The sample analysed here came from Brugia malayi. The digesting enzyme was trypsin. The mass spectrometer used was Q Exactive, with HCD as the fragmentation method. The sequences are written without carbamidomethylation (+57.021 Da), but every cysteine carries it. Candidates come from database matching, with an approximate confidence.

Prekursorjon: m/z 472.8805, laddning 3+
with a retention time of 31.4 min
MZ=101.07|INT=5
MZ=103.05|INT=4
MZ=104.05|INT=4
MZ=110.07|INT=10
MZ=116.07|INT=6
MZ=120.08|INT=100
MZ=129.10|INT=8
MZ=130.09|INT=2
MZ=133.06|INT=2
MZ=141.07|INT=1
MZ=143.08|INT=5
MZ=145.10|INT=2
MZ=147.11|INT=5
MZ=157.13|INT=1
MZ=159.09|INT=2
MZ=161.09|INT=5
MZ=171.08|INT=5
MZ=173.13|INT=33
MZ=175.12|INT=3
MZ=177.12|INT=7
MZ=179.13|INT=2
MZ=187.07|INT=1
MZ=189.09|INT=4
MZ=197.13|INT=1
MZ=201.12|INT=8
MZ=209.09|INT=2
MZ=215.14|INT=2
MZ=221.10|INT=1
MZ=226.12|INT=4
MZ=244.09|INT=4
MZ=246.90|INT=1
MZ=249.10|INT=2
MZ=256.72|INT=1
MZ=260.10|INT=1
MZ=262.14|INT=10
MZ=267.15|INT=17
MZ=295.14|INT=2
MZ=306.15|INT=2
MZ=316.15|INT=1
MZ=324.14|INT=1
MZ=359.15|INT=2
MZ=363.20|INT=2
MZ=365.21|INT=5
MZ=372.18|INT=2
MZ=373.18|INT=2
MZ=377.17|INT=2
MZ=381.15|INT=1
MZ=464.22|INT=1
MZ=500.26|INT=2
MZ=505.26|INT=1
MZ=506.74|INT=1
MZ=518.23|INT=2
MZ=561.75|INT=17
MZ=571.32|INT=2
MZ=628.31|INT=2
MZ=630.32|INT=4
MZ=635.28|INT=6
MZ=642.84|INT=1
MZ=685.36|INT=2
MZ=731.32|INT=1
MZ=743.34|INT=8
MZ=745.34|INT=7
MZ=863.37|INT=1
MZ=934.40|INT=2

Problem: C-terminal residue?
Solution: It is lysine (K).

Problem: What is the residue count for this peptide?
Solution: Residues: 12.

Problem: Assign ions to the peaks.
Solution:
147.11,y1
262.14,y2
377.17,y3
189.09,y3²⁺
505.26,y4
863.37,y7
934.40,y8
518.23,y9²⁺
561.75,y10²⁺
635.28,y11²⁺
295.14,b2
129.10,y1-H2O
130.09,y1-NH3
359.15,y3-H2O
731.32,y6-NH3
267.15,a2
187.07,internal-AD
244.09,internal-DQ
101.07,imm(Q)
120.08,imm(F)

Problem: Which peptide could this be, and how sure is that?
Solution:
1) FFSTADQDKDDK [0.99]